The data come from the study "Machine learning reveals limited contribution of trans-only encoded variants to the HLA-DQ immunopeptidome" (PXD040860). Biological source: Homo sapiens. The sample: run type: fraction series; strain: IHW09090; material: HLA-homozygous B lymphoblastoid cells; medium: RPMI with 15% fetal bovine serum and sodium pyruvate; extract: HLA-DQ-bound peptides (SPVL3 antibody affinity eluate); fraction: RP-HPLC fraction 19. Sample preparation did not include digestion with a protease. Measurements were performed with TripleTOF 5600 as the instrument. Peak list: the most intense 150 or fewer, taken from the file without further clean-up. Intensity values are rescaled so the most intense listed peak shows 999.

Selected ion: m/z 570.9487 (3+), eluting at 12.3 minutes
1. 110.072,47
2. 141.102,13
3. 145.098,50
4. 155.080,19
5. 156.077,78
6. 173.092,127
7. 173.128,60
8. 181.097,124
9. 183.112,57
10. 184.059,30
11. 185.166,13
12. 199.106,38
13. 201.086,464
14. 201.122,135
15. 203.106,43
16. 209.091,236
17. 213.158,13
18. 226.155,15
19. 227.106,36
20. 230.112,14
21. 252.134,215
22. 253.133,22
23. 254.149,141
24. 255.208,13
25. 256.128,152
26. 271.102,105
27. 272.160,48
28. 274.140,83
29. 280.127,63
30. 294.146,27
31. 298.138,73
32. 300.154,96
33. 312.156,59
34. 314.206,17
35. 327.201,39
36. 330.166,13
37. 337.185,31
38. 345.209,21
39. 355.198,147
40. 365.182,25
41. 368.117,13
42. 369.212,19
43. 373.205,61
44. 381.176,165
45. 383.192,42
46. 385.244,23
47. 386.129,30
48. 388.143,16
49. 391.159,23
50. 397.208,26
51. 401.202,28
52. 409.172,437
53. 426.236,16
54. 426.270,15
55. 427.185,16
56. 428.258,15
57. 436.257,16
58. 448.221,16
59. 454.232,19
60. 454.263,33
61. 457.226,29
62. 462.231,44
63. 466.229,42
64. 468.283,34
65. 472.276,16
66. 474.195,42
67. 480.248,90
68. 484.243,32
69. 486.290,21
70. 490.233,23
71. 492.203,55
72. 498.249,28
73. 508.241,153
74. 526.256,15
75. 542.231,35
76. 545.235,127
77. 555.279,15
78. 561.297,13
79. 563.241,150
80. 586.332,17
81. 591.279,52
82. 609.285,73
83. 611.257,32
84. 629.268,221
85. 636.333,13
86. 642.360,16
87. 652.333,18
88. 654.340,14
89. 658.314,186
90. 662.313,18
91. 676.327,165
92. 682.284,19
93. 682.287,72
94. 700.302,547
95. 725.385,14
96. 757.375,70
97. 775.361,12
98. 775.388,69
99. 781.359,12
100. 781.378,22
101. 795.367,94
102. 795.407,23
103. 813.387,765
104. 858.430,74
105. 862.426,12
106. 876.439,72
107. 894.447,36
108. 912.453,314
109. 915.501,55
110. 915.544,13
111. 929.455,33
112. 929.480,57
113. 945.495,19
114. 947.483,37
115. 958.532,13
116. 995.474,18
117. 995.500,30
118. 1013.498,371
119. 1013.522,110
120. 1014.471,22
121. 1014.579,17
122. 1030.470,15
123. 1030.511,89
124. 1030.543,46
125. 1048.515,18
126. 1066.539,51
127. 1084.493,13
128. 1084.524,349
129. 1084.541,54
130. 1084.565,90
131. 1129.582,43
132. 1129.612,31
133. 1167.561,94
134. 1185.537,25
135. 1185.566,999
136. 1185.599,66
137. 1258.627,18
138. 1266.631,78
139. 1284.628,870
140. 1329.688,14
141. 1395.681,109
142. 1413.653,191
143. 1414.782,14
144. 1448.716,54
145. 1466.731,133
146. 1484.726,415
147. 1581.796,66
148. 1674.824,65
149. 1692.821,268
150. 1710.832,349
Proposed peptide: EPAEVTATVLASRDDH (99%)
Chemical formula: C71H115N21O28; Explained intensity: 46%; Bond coverage: 15 of 15; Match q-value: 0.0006; Protein's organism: Homo sapiens; Residues whose order the peaks leave open: none
Peak identities: imm H 110.072, y1 156.077, a2 199.106, b2-H2O 209.091, b2 227.106, int. VTA-H2O 254.149, int. TAT-H2O 256.128, y2 271.102, int. VTA 272.160, int. TAT 274.140, b3-H2O 280.127, b3 298.138, int. AEV 300.154, int. EVT-H2O 312.156, int. TVL 314.206, int. EVT 330.166, y3-H2O 368.117, int. ATVL 385.244, y3 386.129, int. PAEV 397.208, int. AEVT 401.202, b4-H2O 409.172, b4 427.185, y8-NH3^2 448.221, int. SRDD 474.195, y9-H2O^2 498.249, b5-H2O 508.241, b5 526.256, y4 542.231, b6-H2O 609.285, y5-H2O 611.257, y5 629.268, b13-H2O^2 654.340, y6-H2O 682.287, y6 700.302, b8-H2O 781.378, y7-H2O 795.367, y7 813.387, y8-H2O 894.447, y8 912.453, y9-H2O 995.500, y9 1013.498, y10-H2O 1066.539, y10 1084.541, y11-H2O 1167.561, y11 1185.599, y12-H2O 1266.631, y13-H2O 1395.681, y14-H2O 1466.731, y14 1484.726, y15 1581.796, prec 1710.832